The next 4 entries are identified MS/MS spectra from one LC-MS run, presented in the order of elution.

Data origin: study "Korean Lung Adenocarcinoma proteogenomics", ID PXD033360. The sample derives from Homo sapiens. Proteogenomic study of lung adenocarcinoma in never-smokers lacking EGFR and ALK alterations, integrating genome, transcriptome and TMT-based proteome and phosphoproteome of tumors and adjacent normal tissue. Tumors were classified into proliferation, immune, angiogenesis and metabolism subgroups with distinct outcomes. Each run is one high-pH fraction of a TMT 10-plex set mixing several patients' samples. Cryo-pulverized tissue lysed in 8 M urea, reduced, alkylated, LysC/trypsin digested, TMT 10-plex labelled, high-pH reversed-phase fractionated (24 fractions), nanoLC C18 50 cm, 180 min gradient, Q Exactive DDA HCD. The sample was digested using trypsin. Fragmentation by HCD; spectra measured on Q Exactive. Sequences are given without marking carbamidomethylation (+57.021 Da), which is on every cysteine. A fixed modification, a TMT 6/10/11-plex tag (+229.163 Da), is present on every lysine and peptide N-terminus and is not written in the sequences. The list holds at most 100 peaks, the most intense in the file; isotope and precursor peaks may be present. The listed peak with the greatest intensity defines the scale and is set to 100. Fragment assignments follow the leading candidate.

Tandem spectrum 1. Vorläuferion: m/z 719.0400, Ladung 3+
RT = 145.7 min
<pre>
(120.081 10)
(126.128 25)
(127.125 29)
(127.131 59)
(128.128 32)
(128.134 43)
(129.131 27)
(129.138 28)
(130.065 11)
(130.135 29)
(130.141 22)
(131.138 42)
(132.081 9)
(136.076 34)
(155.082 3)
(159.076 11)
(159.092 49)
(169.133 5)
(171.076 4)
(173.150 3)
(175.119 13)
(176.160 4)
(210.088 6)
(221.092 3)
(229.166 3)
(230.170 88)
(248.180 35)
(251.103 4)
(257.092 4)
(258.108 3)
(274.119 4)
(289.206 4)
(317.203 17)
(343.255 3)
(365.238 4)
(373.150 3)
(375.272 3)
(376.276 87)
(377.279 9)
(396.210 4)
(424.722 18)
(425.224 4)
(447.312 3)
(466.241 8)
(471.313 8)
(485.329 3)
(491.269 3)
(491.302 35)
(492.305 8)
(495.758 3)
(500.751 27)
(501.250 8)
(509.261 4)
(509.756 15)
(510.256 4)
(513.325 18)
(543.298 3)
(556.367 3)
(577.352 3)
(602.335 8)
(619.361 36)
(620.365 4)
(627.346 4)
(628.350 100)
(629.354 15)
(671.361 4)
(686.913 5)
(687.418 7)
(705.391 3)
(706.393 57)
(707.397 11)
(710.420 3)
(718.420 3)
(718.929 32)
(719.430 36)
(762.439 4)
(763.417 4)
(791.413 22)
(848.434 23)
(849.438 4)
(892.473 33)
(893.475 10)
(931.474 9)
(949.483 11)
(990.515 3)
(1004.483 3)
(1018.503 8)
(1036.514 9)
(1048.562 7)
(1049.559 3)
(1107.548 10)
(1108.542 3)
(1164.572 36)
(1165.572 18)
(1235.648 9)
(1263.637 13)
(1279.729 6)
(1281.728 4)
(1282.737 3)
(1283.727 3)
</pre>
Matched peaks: y1 = 376.276, y2 = 491.302, y3 = 619.361, y4 = 706.393, y5 = 892.473, y7 = 1048.562, b1 = 317.203, b3 = 513.325, b4 = 628.350, b5 = 791.413, b6 = 848.434, b7 = 949.483, b8 = 1036.514, b9 = 1107.548, b10 = 1164.572, b11 = 1263.637, y3-NH3 = 602.335, b7-H2O = 931.474, b8-H2O = 1018.503, a1 = 289.206, a3 = 485.329, a5 = 763.417, a11 = 1235.648, internal GT = 159.076, internal YG = 221.092, internal WS = 274.119, imm(Y) = 136.076, imm(W) = 159.092, whole tag = 230.170, reporter = 126.128, reporter = 127.125, reporter = 127.131, reporter = 128.128, reporter = 128.134, reporter = 129.131, reporter = 129.138, reporter = 130.135, reporter = 130.141, reporter = 131.138, y1 M+1 = 377.279, y2 M+1 = 492.305, y3 M+1 = 620.365, b4 M+1 = 629.354, y4 M+1 = 707.397, b6 M+1 = 849.438, y5 M+1 = 893.475, y7 M+1 = 1049.559, b9 M+1 = 1108.542, b10 M+1 = 1165.572
Best match: SPVDYGTSAGVWSQDK (prob. 99%)
Modifications: only the fixed ones; Calculated mass: 2154.0999 Da; Precursor neutral mass: 2154.098 Da

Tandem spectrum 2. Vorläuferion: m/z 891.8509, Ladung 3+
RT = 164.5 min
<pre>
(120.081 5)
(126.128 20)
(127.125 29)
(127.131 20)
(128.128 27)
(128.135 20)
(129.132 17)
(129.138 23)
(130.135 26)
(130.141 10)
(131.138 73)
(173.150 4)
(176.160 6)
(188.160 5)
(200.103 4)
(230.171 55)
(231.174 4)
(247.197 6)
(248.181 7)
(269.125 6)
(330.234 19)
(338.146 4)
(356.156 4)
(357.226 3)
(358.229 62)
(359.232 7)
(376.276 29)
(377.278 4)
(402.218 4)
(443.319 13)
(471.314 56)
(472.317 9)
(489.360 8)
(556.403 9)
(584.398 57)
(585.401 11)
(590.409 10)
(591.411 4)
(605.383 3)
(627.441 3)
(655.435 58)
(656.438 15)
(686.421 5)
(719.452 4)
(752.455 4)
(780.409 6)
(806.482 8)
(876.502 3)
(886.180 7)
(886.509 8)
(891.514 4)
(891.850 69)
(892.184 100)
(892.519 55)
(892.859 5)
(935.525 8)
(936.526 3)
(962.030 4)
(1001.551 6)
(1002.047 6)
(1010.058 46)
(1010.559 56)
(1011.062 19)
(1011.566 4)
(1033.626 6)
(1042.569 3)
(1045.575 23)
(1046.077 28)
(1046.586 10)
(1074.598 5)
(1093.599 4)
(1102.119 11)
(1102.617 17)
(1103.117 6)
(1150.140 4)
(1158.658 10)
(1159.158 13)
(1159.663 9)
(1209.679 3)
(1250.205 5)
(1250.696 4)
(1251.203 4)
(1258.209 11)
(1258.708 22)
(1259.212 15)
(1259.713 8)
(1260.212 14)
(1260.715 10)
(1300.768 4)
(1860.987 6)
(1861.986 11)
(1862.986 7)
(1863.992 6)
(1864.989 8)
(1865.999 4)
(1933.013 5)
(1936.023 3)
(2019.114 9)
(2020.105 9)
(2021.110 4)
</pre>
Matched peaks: y1 = 376.276, y2 = 489.360, y3 = 590.409, y4 = 719.452, y5 = 806.482, y6 = 935.525, y17 = 2019.114, y17^2 = 1010.058, y18^2 = 1045.575, y19^2 = 1102.119, y20^2 = 1158.658, b1 = 358.229, b2 = 471.314, b3 = 584.398, b4 = 655.435, b11 = 1209.679, b18^2 = 1042.569, y7-NH3 = 1074.598, y9-NH3 = 1300.768, y17-NH3^2 = 1001.551, y19-NH3^2 = 1093.599, y20-NH3^2 = 1150.140, a1 = 330.234, a2 = 443.319, a3 = 556.403, a4 = 627.441, precursor-NH3^3 = 886.180, precursor^3 = 891.850, internal AGA = 200.103, internal PGN = 269.125, internal PGNS = 356.156, imm(F) = 120.081, whole tag = 230.171, reporter = 126.128, reporter = 127.125, reporter = 127.131, reporter = 128.128, reporter = 128.135, reporter = 129.132, reporter = 129.138, reporter = 130.135, reporter = 130.141, reporter = 131.138, whole tag M+1 = 231.174, b1 M+1 = 359.232, y1 M+1 = 377.278, b2 M+1 = 472.317, b3 M+1 = 585.401, y3 M+1 = 591.411, b4 M+1 = 656.438, precursor-NH3^3 M+1 = 886.509, precursor^3 M+1 = 892.184, precursor^3 M+2 = 892.519, precursor^3 M+3 = 892.859, y6 M+1 = 936.526, y17-NH3^2 M+1 = 1002.047, y17^2 M+1 = 1010.559, y17^2 M+2 = 1011.062, y17^2 M+3 = 1011.566, y18^2 M+1 = 1046.077, y18^2 M+2 = 1046.586, y19^2 M+1 = 1102.617, y19^2 M+2 = 1103.117, y20^2 M+1 = 1159.158, y20^2 M+2 = 1159.663, y17 M+1 = 2020.105, y17 M+2 = 2021.110
Best match: QLLAPGNSAGAFLIRESETLK (prob. 99%)
Modifications: only the fixed ones; Calculated mass: 2672.5267 Da; Precursor neutral mass: 2672.531 Da

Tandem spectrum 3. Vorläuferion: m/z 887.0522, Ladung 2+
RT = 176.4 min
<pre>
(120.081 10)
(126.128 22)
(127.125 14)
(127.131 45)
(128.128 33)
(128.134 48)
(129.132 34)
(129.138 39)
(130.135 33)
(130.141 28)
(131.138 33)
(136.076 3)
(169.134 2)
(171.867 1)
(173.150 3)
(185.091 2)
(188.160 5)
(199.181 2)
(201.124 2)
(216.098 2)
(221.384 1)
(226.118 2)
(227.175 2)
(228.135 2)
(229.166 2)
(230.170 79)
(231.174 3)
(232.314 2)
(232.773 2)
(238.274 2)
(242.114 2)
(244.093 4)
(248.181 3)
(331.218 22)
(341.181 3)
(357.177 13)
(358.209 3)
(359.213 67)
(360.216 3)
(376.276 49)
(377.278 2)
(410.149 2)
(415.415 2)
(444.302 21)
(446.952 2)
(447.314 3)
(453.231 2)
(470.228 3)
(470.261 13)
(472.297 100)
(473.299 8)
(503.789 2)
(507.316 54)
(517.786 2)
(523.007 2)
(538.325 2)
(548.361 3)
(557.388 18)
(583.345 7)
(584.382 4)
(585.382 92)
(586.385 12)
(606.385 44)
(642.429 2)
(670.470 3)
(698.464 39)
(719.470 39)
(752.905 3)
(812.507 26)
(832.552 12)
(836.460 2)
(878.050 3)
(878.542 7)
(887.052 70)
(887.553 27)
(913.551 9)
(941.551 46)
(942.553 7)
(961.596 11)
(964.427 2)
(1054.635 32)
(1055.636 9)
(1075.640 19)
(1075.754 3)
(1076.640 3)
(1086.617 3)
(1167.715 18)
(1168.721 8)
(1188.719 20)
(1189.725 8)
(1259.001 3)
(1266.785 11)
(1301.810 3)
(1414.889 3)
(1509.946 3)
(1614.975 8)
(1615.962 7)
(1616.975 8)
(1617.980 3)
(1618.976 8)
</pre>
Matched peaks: y1 = 376.276, y2 = 507.316, y3 = 606.385, y4 = 719.470, y5 = 832.552, y6 = 961.596, y7 = 1075.640, y7^2 = 538.325, y8 = 1188.719, y9 = 1301.810, y10 = 1414.889, b1 = 359.213, b2 = 472.297, b3 = 585.382, b4 = 698.464, b5 = 812.507, b6 = 941.551, b7 = 1054.635, b8 = 1167.715, b9 = 1266.785, a1 = 331.218, a2 = 444.302, a3 = 557.388, a4 = 670.470, a6 = 913.551, precursor-H2O^2 = 878.050, precursor-NH3^2 = 878.542, precursor^2 = 887.052, internal LI-CO = 199.181, internal NE-CO = 216.098, internal LI = 227.175, internal IN = 228.135, internal NE = 244.093, internal INE = 357.177, internal IINE = 470.261, whole tag = 230.170, reporter = 126.128, reporter = 127.125, reporter = 127.131, reporter = 128.128, reporter = 128.134, reporter = 129.132, reporter = 129.138, reporter = 130.135, reporter = 130.141, reporter = 131.138, whole tag M+1 = 231.174, b1 M+1 = 360.216, y1 M+1 = 377.278, b2 M+1 = 473.299, b3 M+1 = 586.385, precursor^2 M+1 = 887.553, b6 M+1 = 942.553, b7 M+1 = 1055.636, y7 M+1 = 1076.640, b8 M+1 = 1168.721, y8 M+1 = 1189.725
Best match: ELIINEILVMK (prob. 99%)
Modifications: only the fixed ones; Calculated mass: 1772.0887 Da; Precursor neutral mass: 1772.090 Da

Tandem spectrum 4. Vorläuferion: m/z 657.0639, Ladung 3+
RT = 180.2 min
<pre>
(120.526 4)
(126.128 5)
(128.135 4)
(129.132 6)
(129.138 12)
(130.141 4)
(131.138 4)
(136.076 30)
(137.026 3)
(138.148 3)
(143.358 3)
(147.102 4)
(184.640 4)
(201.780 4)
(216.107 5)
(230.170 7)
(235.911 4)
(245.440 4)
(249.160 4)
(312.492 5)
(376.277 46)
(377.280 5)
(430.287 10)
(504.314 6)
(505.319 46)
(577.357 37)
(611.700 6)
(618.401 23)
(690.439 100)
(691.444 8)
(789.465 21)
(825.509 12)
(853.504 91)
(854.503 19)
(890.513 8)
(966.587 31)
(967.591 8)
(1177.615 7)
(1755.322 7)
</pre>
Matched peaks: y1 = 376.277, y2 = 505.319, y3 = 618.401, y5 = 789.465, y6 = 890.513, b2 = 430.287, b3 = 577.357, b4 = 690.439, b5 = 853.504, b6 = 966.587, a5 = 825.509, imm(Y) = 136.076, whole tag = 230.170, reporter = 126.128, reporter = 128.135, reporter = 129.132, reporter = 129.138, reporter = 130.141, reporter = 131.138, y1 M+1 = 377.280, b4 M+1 = 691.444, b5 M+1 = 854.503, b6 M+1 = 967.591
Best match: LSFLYLITGNLEK (prob. 99%)
Modifications: only the fixed ones; Calculated mass: 1968.1701 Da; Precursor neutral mass: 1968.170 Da